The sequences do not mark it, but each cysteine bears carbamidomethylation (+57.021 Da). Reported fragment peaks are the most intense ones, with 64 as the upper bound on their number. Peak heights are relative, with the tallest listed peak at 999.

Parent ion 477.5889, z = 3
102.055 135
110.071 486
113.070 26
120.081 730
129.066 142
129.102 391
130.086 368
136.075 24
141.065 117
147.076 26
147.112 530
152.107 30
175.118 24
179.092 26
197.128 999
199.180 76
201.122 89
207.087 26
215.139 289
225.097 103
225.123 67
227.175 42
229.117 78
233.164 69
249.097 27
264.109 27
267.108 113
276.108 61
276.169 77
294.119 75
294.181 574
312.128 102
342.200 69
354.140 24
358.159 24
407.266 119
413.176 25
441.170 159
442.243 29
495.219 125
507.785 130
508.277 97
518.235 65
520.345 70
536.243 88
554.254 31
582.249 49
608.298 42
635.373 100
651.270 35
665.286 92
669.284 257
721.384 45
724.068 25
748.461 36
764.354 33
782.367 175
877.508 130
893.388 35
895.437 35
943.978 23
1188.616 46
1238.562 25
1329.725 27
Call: ELSSHELDLLFK
Confidence in the match: confident
Elemental formula: C65H103N15O21 | Protein match: Uncharacterized protein (HMPREF9195_00387, A0AA87NRP8) | Location: 47-58
What each peak is: a1 (102.055); imm(H) (110.071); imm(F) (120.081); y1-H2O (129.102); y1-NH3 (130.086); y1 (147.112); internal LL-CO (199.180); internal LS (201.122); internal SH-H2O (207.087); a2 (215.139); internal SH (225.097); b2-H2O (225.123); internal LL (227.175); internal LD (229.117); internal HE-H2O (249.097); internal HE (267.108); y2-H2O (276.169); internal SSH-H2O (294.119); y2 (294.181); internal SSH (312.128); internal LDL (342.200); internal SHE (354.140); internal ELD (358.159); y3 (407.266); internal SSHE (441.170); internal HELD (495.219); y8(2+) (507.785); y4 (520.345); b5-H2O (536.243); b5 (554.254); y5 (635.373); b6-H2O (665.286); y6 (748.461); y7 (877.508); b8-H2O (893.388); y10 (1188.616)

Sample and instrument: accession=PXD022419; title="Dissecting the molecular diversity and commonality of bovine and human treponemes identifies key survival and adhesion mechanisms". Recorded for this sample: material: cell pellet. Cleavage enzyme: trypsin. Recorded on Q Exactive.